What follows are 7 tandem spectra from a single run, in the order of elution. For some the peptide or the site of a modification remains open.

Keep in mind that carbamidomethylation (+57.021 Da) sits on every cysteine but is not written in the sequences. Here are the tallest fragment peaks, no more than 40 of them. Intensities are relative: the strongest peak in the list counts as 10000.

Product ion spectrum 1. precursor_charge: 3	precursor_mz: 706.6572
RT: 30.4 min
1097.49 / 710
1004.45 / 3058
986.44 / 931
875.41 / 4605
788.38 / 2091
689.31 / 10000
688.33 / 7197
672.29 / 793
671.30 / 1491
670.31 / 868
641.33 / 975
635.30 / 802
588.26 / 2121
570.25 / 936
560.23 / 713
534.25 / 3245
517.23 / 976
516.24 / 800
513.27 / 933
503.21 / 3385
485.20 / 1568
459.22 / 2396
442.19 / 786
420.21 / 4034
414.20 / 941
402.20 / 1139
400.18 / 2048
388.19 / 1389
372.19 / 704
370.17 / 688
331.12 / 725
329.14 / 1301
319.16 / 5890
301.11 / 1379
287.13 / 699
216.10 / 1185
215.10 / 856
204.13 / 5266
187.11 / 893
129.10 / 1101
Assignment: unknown

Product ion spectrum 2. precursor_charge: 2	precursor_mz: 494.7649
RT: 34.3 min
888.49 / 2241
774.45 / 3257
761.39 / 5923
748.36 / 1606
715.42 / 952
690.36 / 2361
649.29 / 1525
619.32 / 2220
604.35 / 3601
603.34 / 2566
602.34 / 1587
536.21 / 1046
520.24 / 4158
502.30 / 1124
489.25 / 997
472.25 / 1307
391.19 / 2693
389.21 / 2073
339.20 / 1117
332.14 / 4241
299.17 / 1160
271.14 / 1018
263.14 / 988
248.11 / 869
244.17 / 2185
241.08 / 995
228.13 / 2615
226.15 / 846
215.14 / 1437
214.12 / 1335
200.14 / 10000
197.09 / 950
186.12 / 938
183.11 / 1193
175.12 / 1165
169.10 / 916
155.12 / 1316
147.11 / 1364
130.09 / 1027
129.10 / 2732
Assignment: NIAAFGGNPK
How sure: highly likely, 95%
Mods: none; Protein: Cholinesterase (BCHE, P06276); Protein's organism: Homo sapiens
Ion assignments: 129.10 [y1-H2O] | 130.09 [y1-NH3] | 147.11 [y1] | 200.14 [a2] | 226.15 [y2-H2O] | 228.13 [b2] | 244.17 [y2] | 299.17 [b3] | 472.25 [y5] | 619.32 [y6] | 690.36 [y7] | 761.39 [y8]

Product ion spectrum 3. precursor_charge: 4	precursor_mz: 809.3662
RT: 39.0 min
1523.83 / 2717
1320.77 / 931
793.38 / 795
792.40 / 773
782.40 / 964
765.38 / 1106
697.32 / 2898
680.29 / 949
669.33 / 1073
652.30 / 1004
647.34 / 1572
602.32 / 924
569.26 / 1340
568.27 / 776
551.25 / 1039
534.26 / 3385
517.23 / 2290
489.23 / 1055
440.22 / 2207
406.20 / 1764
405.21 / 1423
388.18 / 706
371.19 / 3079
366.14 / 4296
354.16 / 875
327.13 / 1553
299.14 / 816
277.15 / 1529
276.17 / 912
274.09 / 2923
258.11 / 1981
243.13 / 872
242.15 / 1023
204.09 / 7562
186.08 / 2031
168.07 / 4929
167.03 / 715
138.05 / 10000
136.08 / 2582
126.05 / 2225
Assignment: no reliable match

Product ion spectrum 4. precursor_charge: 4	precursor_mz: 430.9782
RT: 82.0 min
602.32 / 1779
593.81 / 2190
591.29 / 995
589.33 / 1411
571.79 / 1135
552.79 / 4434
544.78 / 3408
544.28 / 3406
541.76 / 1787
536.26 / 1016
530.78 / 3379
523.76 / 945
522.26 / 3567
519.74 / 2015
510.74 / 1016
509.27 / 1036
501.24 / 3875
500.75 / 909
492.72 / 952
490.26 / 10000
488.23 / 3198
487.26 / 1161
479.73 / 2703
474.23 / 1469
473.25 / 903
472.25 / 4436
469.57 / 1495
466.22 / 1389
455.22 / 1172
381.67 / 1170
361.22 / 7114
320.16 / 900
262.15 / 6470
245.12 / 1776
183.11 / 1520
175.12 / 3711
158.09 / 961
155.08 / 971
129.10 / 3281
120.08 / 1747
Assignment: KALDEANFRSVEVSR
How sure: highly likely, 90%
Mods: none; Protein: Coiled-coil domain-containing protein 150 (CCDC150, Q8NCX0); Protein's organism: Homo sapiens
Ion assignments: 120.08 [F immonium] | 158.09 [y1-NH3] | 175.12 [y1] | 183.11 [b2-NH3] | 245.12 [y2-NH3] | 262.15 [y2] | 361.22 [y3] | 472.25 [y4-H2O] | 487.26 [b13^3] | 490.26 [y4] | 589.33 [y5]

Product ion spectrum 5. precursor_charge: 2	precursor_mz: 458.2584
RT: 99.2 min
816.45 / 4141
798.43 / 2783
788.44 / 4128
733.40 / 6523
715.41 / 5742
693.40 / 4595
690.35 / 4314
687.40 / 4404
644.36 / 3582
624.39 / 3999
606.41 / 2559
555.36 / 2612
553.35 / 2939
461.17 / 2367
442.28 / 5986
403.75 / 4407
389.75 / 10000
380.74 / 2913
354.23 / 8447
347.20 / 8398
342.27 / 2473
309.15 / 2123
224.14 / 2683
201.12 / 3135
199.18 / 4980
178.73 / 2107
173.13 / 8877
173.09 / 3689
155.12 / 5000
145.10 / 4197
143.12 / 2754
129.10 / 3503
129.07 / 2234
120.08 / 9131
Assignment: no reliable match

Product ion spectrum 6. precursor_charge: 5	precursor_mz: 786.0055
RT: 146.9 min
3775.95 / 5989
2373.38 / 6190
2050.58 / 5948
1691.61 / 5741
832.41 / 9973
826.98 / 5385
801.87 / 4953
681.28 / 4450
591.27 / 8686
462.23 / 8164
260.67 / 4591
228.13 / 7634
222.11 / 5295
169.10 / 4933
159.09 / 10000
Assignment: LNLAFIANLFNRYPALHKPENQDIDWGALEGETR
How sure: about even, 60%
Ion assignments: 159.09 [W immonium] | 228.13 [b2] | 462.23 [y4] | 591.27 [y5] | 832.41 [y8]

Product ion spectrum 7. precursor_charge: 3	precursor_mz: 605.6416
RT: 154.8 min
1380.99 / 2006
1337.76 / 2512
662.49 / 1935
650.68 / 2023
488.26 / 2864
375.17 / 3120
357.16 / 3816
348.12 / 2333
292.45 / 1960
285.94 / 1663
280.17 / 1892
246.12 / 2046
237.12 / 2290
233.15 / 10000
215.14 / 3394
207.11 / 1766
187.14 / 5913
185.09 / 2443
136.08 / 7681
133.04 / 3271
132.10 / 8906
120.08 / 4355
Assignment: not identified

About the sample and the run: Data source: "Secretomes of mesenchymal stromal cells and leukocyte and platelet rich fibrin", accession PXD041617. Sample origin: Homo sapiens. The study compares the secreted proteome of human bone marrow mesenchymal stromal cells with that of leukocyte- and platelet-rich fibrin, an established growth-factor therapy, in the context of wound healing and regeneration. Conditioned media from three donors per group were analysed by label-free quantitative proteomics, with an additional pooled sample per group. The sample: material: L-PRF conditioned medium; extract: conditioned medium, 3 kDa ultrafiltration. Digested with trypsin. Note that the data were acquired on LTQ Orbitrap Elite with HCD fragmentation.